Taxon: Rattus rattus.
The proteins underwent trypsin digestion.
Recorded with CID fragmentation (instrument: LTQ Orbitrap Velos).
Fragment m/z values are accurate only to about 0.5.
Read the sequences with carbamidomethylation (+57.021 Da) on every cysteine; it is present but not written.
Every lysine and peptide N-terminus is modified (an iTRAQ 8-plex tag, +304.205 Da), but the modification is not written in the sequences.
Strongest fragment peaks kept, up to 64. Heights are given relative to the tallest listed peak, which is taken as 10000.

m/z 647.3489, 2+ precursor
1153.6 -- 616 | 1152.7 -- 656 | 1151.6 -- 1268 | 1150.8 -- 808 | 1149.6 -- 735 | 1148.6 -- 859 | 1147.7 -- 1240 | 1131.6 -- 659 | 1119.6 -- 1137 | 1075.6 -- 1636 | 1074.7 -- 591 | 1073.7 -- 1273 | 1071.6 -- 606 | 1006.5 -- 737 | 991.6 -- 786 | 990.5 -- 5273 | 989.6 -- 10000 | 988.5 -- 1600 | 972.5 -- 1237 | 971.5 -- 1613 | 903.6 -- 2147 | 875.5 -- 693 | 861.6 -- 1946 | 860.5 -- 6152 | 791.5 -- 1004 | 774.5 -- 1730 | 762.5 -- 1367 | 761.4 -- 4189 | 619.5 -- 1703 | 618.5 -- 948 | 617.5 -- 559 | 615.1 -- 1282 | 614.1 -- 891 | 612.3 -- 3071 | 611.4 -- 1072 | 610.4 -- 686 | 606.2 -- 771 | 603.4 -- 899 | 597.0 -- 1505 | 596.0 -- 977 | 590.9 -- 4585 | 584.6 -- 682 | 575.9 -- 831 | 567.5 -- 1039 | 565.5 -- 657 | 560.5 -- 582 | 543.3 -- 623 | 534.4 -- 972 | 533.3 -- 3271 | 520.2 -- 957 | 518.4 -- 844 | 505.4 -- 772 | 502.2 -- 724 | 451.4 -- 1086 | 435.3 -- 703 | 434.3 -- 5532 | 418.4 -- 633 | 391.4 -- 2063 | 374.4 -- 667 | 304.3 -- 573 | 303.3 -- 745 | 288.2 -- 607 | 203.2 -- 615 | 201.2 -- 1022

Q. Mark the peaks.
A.
391.4: y3
520.2: y4
761.4: y6
860.5: y7
434.3: b1
533.3: b2
774.5: b4
903.6: b5
1119.6: b7
374.4: y3-NH3
505.4: a2
618.5: a3
875.5: a5
435.3: b1 iso1
534.4: b2 iso1
762.5: y6 iso1
861.6: y7 iso1

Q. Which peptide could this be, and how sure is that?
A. EVLQESER
Conf.: 98%
Lower-ranked matches: none close

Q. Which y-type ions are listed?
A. y3, y4, y6 and y7.

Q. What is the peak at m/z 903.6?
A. The peak at m/z 903.6 is b5: the first 5 residues (EVLQE), charge 1+.

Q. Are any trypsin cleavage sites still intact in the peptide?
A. None.